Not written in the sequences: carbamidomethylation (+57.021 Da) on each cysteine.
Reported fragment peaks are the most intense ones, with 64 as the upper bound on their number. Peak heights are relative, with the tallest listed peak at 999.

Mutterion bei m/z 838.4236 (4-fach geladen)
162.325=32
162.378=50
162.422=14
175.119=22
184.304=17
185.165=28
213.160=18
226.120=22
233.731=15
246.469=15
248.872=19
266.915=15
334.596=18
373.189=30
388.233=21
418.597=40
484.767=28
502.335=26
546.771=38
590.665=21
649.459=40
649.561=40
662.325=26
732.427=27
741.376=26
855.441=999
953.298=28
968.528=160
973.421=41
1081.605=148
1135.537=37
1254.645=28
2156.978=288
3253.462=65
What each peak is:
| m/z | ion |
|---|---|
| 855.441 | y7 |
| 2156.978 | b19 |
| 968.528 | y8 |
| 1081.605 | y9 |
| 1135.537 | b20^2 |
| 373.189 | b3 |
| 185.165 | a2 |
| 484.767 | y8^2 |
| 741.376 | b13^2 |
| 175.119 | y1 |
| 388.233 | y3 |
| 213.160 | b2 |
Putative IDs:
1. VICIMSHPIKNTSDANSCQIIIPQNQVNR, 90%
Intensity explained: 74%

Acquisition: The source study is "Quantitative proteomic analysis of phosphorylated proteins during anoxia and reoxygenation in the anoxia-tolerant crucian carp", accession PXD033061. Sample organism: Carassius carassius. Conditions of this sample: material: brain; extract: phosphopeptides (TiO2 enrichment). Proteins were digested with trypsin. These spectra were measured on Q Exactive.